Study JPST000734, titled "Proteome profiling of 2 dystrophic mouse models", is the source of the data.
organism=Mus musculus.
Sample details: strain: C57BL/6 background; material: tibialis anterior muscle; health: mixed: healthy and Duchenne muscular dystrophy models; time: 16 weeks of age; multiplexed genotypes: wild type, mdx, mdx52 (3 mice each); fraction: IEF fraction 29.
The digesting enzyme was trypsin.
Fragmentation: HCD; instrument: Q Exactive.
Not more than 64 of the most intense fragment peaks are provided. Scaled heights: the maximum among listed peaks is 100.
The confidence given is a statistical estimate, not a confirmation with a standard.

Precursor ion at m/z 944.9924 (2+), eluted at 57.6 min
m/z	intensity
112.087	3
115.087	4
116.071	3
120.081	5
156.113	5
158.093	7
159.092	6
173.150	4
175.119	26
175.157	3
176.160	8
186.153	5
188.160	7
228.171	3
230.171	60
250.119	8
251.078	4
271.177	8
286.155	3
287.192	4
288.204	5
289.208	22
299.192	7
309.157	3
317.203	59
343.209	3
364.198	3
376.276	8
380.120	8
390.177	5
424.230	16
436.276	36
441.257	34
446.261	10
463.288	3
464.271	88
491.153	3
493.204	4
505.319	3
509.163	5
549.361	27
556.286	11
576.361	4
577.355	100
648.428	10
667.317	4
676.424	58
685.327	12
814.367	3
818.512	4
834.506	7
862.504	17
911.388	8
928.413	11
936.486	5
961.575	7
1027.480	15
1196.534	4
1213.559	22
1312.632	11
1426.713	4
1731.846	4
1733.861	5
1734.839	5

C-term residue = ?
Arginine, written R.

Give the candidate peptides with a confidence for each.
[TMT6plex]-SFLVWVNEEDH[Oxidation]LR - probable, 90%

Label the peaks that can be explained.
577.36 → b3
464.27 → b2
230.17 → tag ion
317.20 → b1
676.42 → b4
436.28 → a2
441.26 → y3
549.36 → a3
175.12 → y1
289.21 → a1
1213.56 → y9
862.50 → b5
424.23 → y3-NH3
1027.48 → y8
685.33 → y5
556.29 → y4
1312.63 → y10
928.41 → y7
446.26 → b2-H2O
648.43 → a4
911.39 → y7-NH3
271.18 → y2-NH3
961.58 → b6
834.51 → a5
158.09 → y1-NH3
159.09 → immonium W
936.49 → prec-NH3²⁺
288.20 → y2
120.08 → immonium F
1196.53 → y9-NH3
667.32 → y5-H2O
286.16 → internal VW
112.09 → immonium R-NH3
814.37 → y6

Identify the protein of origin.
Creatine kinase M-type (Ckm, P07310), residues 224 to 236.

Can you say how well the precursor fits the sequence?
The error is +1.1 ppm relative to the theoretical m/z of 944.9914.

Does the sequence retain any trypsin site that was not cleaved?
No.

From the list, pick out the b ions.
b1, b2, b3, b4, b5 and b6.